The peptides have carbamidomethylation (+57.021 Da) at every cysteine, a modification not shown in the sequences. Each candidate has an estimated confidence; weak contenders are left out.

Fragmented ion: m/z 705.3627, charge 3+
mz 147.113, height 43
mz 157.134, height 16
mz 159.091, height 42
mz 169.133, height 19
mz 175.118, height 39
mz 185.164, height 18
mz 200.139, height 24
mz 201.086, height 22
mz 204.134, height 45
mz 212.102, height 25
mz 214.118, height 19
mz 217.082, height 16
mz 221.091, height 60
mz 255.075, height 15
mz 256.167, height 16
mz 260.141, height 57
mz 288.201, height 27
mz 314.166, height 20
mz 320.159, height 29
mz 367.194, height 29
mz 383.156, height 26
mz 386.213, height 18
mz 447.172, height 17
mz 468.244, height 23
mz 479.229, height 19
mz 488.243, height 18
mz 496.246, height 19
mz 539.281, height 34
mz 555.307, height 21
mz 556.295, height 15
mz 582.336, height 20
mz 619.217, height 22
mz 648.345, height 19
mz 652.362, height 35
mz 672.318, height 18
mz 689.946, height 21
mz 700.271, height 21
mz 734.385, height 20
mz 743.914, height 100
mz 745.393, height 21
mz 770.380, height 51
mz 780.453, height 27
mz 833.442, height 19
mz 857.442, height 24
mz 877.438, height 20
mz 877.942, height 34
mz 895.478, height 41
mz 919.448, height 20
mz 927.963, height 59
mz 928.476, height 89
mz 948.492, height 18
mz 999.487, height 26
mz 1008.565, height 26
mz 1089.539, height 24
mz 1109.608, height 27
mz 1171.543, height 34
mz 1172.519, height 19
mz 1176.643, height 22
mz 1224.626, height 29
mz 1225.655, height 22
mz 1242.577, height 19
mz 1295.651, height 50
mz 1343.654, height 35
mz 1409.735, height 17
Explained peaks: 147.113 is y1, 204.134 is y2, 367.194 is y3, 468.244 is y4, 539.281 is y5, 652.362 is y6, 780.453 is y7, 895.478 is y8, 1008.565 is y9, 1109.608 is y10, 555.307 is y10^2, 1224.626 is y11, 1295.651 is y12, 648.345 is y12^2, 877.438 is y16^2, 927.963 is y17^2, 260.141 is b2, 919.448 is y17-NH3^2, 314.166 is internal ELA, 447.172 is internal TSEE, 877.942 is y16^2 M+1
Best hit: MKTSEELADTIDKLATYGK
Assignment confidence: 99%
Runners-up: none
Modifications: none
Bonds covered: 14 of 18
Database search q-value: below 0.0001
Organism: Bacillus atrophaeus
Neutral mass: 2113.066 Da

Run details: The sample under study is from Bacillus atrophaeus ATCC 9372. Conditions of this sample: strain: ATCC 9372; material: spores; extract: SDS-PAGE single band, trypsin digest. Proteolysis was carried out with trypsin. Analysis was carried out on Q Exactive HF.